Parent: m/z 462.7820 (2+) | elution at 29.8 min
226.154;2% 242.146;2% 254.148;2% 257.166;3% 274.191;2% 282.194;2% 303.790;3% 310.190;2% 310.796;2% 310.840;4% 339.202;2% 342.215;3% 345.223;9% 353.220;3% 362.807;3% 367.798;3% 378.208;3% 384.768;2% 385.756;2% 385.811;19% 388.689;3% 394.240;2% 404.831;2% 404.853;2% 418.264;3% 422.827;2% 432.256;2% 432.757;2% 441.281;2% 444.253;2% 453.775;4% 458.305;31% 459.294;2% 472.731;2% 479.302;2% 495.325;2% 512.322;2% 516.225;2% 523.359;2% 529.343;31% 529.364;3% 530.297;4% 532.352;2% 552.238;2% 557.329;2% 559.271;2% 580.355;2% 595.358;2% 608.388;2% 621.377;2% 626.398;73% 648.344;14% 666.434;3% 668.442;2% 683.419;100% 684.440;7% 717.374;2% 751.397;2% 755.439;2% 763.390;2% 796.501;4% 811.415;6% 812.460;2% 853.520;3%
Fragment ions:
- y2 +VR, 274.191
- y3 +A, 345.223
- y4 +L, 458.305
- y5 +A, 529.343
- y6 +P, 626.398
- y7 +G, 683.419
- y7^2, 342.215
- y8 +L, 796.501
- y9 +G, 853.520
- b3 +AGL, 242.146
- b7, 580.355
- y4-NH3, 441.281
- y5-NH3, 512.322
- b5-H2O, 378.208
- p-H2O^2, 453.775
- int(LGPA), 339.202
- int(PALA), 353.220
Suggested sequence: AGLGPALAVR
How sure: 99%
Lower-ranked matches: none found
PTMs: none | Formula: C41H73N13O11 | Calculated mass: 923.5553 Da | Matched intensity: 66% | Backbone bonds with an ion: 8 of 9 | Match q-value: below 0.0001 | Source protein: ABC transporter, ATP-binding protein cydD (cydD, A0A0H3C5L2) | Precursor neutral mass: 923.549 Da | Order not shown by the fragments: V9-R10

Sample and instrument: Sample organism: Caulobacter vibrioides NA1000. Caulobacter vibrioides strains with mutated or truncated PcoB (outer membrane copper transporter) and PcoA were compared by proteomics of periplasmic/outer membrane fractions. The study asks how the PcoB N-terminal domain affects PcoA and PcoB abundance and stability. The sample: strain: NA1000; medium: PYE. Digested with trypsin. Instrument used: timsTOF Pro.